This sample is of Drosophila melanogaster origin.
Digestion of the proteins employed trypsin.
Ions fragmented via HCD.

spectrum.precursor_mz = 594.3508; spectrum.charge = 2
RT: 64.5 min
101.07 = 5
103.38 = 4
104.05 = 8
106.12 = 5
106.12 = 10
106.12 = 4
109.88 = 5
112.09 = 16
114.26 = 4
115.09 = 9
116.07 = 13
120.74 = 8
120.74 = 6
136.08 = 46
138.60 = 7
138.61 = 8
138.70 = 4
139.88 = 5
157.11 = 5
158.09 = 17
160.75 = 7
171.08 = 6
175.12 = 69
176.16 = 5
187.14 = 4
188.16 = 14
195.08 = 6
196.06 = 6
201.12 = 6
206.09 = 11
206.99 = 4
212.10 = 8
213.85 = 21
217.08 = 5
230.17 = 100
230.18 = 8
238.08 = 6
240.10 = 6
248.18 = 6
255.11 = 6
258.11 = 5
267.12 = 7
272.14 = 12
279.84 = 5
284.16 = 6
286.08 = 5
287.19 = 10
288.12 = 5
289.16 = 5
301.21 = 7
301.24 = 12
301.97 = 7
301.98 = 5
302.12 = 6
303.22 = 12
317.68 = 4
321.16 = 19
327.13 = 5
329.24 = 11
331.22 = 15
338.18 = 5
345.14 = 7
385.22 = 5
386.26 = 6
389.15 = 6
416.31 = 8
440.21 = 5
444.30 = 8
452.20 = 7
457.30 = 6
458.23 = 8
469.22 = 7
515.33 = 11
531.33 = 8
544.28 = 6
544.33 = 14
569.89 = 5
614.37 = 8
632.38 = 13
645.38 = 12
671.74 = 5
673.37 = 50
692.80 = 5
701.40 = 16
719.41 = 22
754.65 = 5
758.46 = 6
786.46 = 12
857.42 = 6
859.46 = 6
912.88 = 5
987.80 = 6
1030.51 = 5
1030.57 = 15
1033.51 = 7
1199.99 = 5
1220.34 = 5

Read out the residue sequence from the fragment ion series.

The precursor, m/z 594.3508 with charge state 2+, has neutral mass 1186.687 Da.

The y-ion series, read from the C-terminus, with a start of 19.018 (water plus a proton):
y1 175.12: +156.10 = R
y2 289.16: +114.04 = N
y4 515.33: +226.17 = possibly L/I + L/I
y? 859.46: +344.13 = an unresolved gap
Taking the last y ion from MH+ leaves 328.23 = V with the terminal +229.16

Reading the b ions from the N-terminus, with a proton (1.007) as the start:
b1 329.24: +328.23 = V with the terminal +229.16
b2 386.26: +57.02 = G
b3 457.30: +71.04 = A
b4 544.33: +87.03 = S
b5 673.37: +129.04 = E
b6 786.46: +113.09 = L/I
Difference between MH+ less water and the last b ion: 383.22 = an unresolved gap

b 786.46 plus y 289.16 differs from the neutral mass plus two protons by 113.08 = L/I

Record: peptide [+229.1629]-VGASEIINR, matched; mass 1186.687 Da, calculated. The steps do not tell L from I, so the letters chosen there are not shown by the ladders.

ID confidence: 99%
Peaks accounted for: immonium R-NH3 at 112.09 | y1-H2O at 157.11 | y1-NH3 at 158.09 | y1 at 175.12 | tag ion at 230.17 | y2-NH3 at 272.14 | ASE internal at 288.12 | y2 at 289.16 | a1 at 301.24 | b1 at 329.24 | GASE internal at 345.14 | y3-NH3 at 385.22 | b2 at 386.26 | b3 at 457.30 | y4 at 515.33 | b4 at 544.33 | a5 at 645.38 | b5 at 673.37 | a6 at 758.46 | b6 at 786.46 | y8 at 859.46